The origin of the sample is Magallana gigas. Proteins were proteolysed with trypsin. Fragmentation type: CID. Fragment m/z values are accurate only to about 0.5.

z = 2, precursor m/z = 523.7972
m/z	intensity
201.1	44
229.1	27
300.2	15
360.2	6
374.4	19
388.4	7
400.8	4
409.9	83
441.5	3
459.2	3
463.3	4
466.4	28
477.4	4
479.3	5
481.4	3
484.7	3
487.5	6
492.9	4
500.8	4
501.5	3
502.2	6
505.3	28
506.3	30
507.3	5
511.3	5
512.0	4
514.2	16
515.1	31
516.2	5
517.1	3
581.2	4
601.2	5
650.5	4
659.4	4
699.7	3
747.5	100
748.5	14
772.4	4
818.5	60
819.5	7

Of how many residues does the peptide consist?
It contains 9 residues.

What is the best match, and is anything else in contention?
DIAPFDLKK
Estimated probability: 99%

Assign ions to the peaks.
388.4 = y3; 650.5 = y5; 747.5 = y6; 374.4 = y6^2+; 818.5 = y7; 409.9 = y7^2+; 466.4 = y8^2+; 229.1 = b2; 300.2 = b3; 659.4 = b6; 772.4 = b7; 201.1 = a2; 515.1 = precursor-18^2+; 748.5 = y6 13C; 819.5 = y7 13C

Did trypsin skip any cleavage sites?
Yes, 1; the enzyme did not cut after K8.